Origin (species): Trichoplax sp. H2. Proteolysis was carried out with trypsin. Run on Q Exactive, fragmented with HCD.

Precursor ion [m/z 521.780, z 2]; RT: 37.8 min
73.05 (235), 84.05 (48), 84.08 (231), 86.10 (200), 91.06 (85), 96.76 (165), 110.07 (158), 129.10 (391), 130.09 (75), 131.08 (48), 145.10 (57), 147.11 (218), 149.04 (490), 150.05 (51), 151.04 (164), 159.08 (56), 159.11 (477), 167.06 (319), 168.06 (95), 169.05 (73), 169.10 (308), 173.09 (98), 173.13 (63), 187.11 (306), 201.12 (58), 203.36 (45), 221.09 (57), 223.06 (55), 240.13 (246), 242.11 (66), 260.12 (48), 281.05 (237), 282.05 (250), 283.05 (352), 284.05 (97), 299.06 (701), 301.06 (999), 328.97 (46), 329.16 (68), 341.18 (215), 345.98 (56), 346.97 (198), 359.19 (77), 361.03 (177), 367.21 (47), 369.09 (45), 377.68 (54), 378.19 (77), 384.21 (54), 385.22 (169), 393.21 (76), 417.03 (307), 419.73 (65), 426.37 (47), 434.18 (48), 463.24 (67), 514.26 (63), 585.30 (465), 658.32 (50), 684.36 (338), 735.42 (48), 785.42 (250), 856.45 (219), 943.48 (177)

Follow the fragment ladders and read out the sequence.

The precursor ion at m/z 521.780 carries charge 2+, so its neutral mass is 1041.545 Da.

y ions in order from the C-terminus, measured from water plus a proton (19.018):
y1 147.11: +128.09 = K
y3 385.22: +238.11 = a mass that would fit H + T
y4 514.26: +129.04 = E
y5 585.30: +71.04 = A
y6 684.36: +99.06 = V
y7 785.42: +101.06 = T
y8 856.45: +71.03 = A
y9 943.48: +87.03 = S
Mass difference, last y ion to MH+: 99.07 = V

Beginning at a proton (1.007), read the b ions from the N-terminus:
b2 187.11: +186.10 = a mass that would fit S + V
b4 359.19: +172.08 = a mass that would fit A + T

The steps fix VSATVAE[gap 238.11]K, where a mass stands for residues that they leave open.

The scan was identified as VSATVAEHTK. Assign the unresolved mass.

HT accounts for the 238.11 gap (calc. 238.107).
Peptide mass: 1041.545 Da (calculated).

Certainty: 0.99
Fragment annotation:
159.11 → a2
585.30 → y5
129.10 → y1-H2O
684.36 → y6
169.10 → b2-H2O
187.11 → b2
785.42 → y7
240.13 → b3-H2O
84.08 → K-NH3 immonium
856.45 → y8
147.11 → y1
341.18 → b4-H2O
943.48 → y9
385.22 → y3
110.07 → H immonium
359.19 → b4
393.21 → y7++
130.09 → y1-NH3
463.24 → y9-H2O++
242.11 → int SAT-H2O
419.73 → y8-H2O++
514.26 → y4
384.21 → y7-H2O++
260.12 → int SAT
84.05 → E-H2O immonium
367.21 → y3-H2O